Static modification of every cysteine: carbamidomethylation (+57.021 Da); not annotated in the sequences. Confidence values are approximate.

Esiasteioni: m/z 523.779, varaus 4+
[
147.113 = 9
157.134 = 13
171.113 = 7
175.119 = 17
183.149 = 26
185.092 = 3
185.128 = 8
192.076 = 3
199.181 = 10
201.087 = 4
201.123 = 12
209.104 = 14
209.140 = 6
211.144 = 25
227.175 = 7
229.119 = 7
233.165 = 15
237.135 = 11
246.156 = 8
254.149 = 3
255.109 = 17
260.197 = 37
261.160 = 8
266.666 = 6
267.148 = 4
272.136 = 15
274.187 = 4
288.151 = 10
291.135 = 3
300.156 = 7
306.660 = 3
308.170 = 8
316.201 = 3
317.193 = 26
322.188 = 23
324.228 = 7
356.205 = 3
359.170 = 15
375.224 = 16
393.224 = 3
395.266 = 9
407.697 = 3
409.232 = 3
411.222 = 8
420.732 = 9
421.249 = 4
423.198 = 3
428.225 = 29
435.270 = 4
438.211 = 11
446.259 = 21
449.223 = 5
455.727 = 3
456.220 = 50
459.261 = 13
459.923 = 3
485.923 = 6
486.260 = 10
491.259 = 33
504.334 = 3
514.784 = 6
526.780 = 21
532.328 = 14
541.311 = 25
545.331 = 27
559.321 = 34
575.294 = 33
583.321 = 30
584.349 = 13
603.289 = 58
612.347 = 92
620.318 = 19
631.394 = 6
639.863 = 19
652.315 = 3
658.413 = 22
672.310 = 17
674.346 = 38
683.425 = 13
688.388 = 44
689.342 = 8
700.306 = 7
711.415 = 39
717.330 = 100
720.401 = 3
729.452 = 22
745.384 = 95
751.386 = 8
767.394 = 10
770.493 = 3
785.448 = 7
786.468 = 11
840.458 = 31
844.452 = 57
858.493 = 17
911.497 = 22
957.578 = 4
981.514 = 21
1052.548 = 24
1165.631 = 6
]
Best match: DRPSFNPLIAHVADLEAAR
Posterior probability: 99%
Alternatives: -
Mods: none; Calculated monoisotopic mass: 2091.0861 Da; Intensity explained: 65%; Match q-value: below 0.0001; Protein match: Threonylcarbamoyl-AMP synthase (F7D13_01785, A0ABX6EDL3); Measured neutral mass: 2091.087 Da
Annotated peaks: [(157.13, "int. IA-CO"), (171.11, "int. VA"), (175.12, "y1"), (183.15, "int. PL-CO"), (185.09, "int. PS"), (185.13, "int. IA"), (199.18, "int. LI-CO"), (201.09, "int. EA"), (201.12, "int. DL-CO"), (209.10, "int. AH"), (209.14, "int. HV-CO"), (211.14, "int. PL"), (227.18, "int. LI"), (229.12, "int. DL"), (237.14, "int. HV"), (246.16, "y2"), (255.11, "b2-NH3"), (272.14, "b2"), (300.16, "int. ADL"), (308.17, "int. AHV"), (317.19, "y3"), (322.19, "int. IAH"), (324.23, "int. PLI"), (359.17, "b6++"), (395.27, "int. PLIA"), (407.70, "b7++"), (423.20, "int. HVAD"), (428.23, "y4-H2O"), (435.27, "int. LIAH"), (438.21, "b4-H2O"), (455.73, "b8-NH3++"), (456.22, "b4"), (459.26, "y13+++"), (491.26, "y9++"), (526.78, "y10++"), (532.33, "int. PLIAH"), (541.31, "y5-H2O"), (559.32, "y5"), (575.29, "a5"), (583.32, "y11++"), (603.29, "b5"), (631.39, "int. PLIAHV"), (639.86, "y12++"), (674.35, "y6"), (688.39, "y13++"), (689.34, "a6"), (700.31, "b6-NH3"), (717.33, "b6"), (745.38, "y7"), (767.39, "b14++"), (844.45, "y8"), (981.51, "y9"), (1052.55, "y10"), (1165.63, "y11")]

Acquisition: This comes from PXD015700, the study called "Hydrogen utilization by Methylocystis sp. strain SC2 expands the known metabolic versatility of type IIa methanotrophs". The sample was taken from Methylocystis hydrogenophila. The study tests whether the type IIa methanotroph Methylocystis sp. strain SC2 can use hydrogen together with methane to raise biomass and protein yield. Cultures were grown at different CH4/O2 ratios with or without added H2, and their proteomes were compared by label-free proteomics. The sample: strain: SC2; material: cells. Protease for the digest: trypsin. Which instrument? Q Exactive.